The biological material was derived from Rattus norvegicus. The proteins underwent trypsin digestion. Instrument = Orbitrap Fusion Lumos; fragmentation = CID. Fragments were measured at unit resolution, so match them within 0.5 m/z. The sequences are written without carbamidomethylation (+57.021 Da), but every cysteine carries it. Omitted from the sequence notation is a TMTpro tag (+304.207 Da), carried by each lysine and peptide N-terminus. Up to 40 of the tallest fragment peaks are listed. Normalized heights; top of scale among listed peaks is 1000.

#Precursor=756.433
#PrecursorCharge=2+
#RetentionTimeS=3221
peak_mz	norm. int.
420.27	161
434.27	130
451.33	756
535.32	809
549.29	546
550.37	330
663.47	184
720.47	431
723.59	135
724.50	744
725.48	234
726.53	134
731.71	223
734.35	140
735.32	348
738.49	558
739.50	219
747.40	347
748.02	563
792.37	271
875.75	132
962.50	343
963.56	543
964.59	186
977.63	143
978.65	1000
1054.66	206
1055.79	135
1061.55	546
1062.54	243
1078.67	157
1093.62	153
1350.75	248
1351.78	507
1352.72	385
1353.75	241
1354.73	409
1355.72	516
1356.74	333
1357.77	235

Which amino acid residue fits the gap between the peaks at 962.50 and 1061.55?
Gap 99.05: valine (V), residue mass 99.07.

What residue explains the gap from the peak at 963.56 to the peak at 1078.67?
The peaks are 115.11 apart, matching aspartate (D) with residue mass 115.03.

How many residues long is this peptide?
8 residues in total.

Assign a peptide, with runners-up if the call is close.
EDNEGLVK
Chance of being right: 99%

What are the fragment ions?
451.33 is y1, 663.47 is y3, 720.47 is y4, 963.56 is y6, 1078.67 is y7, 434.27 is b1, 549.29 is b2, 792.37 is b4, 962.50 is b6, 1061.55 is b7, 747.40 is precursor-H2O^2+, 964.59 is y6 M+1, 1062.54 is b7 M+1

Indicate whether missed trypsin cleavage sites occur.
The peptide contains none.

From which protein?
C-Jun-amino-terminal kinase-interacting protein 4 (Spag9, A0A0G2K6E8), residues 296 to 303.

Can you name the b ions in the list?
b1, b2, b4, b6 and b7.

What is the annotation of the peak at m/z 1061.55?
m/z 1061.55 is b7: the first 7 residues (EDNEGLV), charge 1+.